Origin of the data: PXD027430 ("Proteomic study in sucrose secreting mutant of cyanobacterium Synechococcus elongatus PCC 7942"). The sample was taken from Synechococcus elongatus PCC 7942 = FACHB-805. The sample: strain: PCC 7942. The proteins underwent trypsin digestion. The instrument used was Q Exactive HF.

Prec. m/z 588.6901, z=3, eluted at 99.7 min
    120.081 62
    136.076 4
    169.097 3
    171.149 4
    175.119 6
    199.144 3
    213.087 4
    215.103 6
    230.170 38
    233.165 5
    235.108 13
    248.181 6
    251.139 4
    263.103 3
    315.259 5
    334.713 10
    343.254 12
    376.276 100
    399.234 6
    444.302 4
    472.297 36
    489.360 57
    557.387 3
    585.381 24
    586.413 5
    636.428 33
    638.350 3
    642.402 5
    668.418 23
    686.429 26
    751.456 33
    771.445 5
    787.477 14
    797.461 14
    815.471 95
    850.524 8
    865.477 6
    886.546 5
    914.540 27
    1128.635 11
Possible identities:
1. [+229.1629]-LELTEVVDFLK[+229.1629]	99%
Monoisotopic mass: 1763.0486 Da
Error: -0.1 ppm
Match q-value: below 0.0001
Protein: ATP-dependent zinc metalloprotease FtsH (ftsH, Q31RJ0)
Observed mass: 1763.048 Da
Residues whose order the peaks leave open: none
Annotated peaks:
mz,ion
376.276,y1
489.360,y2
636.428,y3
751.456,y4
850.524,y5
343.254,b1
472.297,b2
585.381,b3
686.429,b4
815.471,b5
914.540,b6
1128.635,b8
668.418,b4-H2O
797.461,b5-H2O
315.259,a1
444.302,a2
557.387,a3
787.477,a5
886.546,a6
171.149,internal VV-CO
199.144,internal VV
215.103,internal VD
235.108,internal DF-CO
263.103,internal DF
120.081,immonium F
230.170,intact tag